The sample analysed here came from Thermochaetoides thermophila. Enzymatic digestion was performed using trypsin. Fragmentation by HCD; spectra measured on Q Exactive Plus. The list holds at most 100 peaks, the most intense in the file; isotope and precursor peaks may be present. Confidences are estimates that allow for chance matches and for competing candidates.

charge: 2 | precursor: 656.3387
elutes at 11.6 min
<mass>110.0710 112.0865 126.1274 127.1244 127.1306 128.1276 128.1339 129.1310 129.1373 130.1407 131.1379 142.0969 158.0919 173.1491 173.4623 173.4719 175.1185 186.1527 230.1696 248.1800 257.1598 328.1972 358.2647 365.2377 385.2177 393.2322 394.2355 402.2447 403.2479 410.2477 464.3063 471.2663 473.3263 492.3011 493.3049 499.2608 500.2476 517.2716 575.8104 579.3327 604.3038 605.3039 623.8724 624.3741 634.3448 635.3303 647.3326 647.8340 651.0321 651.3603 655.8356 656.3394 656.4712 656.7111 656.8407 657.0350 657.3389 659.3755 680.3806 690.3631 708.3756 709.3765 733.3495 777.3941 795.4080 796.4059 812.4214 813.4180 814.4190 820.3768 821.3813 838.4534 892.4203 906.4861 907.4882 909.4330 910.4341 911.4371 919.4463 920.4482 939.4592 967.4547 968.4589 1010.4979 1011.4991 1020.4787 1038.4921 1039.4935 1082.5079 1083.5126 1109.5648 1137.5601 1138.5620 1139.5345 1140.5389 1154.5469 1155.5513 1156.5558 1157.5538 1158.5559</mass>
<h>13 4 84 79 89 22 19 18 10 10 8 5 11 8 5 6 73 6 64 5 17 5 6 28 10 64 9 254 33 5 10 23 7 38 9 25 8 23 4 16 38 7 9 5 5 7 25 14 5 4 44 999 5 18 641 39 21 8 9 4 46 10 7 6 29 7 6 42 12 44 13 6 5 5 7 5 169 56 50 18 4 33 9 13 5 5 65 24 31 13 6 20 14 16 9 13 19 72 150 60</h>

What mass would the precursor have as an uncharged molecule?
The m/z less the proton mass (1.00728), all multiplied by 2, is 1310.663 Da.

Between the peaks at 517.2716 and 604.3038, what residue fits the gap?
For a gap of 87.0322, the match is serine (S), with residue mass 87.0320.

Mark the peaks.
y1	175.1185
y4	402.2447
y5	517.2716
y6	604.3038
y7	733.3495
y8	820.3768
y9	919.4463
b1	393.2322
b2	492.3011
b3	579.3327
b4	708.3756
b5	795.4080
b6	910.4341
b7	967.4547
b8	1038.4921
b9	1137.5601
y1-NH3	158.0919
y2-NH3	257.1598
y3-NH3	328.1972
y4-NH3	385.2177
y5-NH3	500.2476
b4-H2O	690.3631
b5-H2O	777.3941
b6-H2O	892.4203
b8-H2O	1020.4787
a1	365.2377
a2	464.3063
a4	680.3806
a7	939.4592
a8	1010.4979
a9	1109.5648
precursor-H2O(2+)	647.3326
precursor(2+)	656.3394
immonium R-NH3	112.0865
tag ion	230.1696
reporter ion	126.1274
reporter ion	127.1244
reporter ion	127.1306
reporter ion	128.1276
reporter ion	128.1339
reporter ion	129.1310
reporter ion	129.1373
reporter ion	130.1407
reporter ion	131.1379
b1 isotope	394.2355
y4 isotope	403.2479
b2 isotope	493.3049
y6 isotope	605.3039
precursor-H2O(2+) isotope	647.8340
precursor(2+) isotope	656.8407
precursor(2+) 2nd isotope	657.3389
b4 isotope	709.3765
b5 isotope	796.4059
y8 isotope	821.3813
b6 isotope	911.4371
y9 isotope	920.4482
b7 isotope	968.4589
a8 isotope	1011.4991
b8 isotope	1039.4935
b9 isotope	1138.5620

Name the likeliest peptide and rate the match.
(tmt)-YVSESN(deam)GAVR
Match probability: 0.99

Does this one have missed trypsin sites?
No site was missed.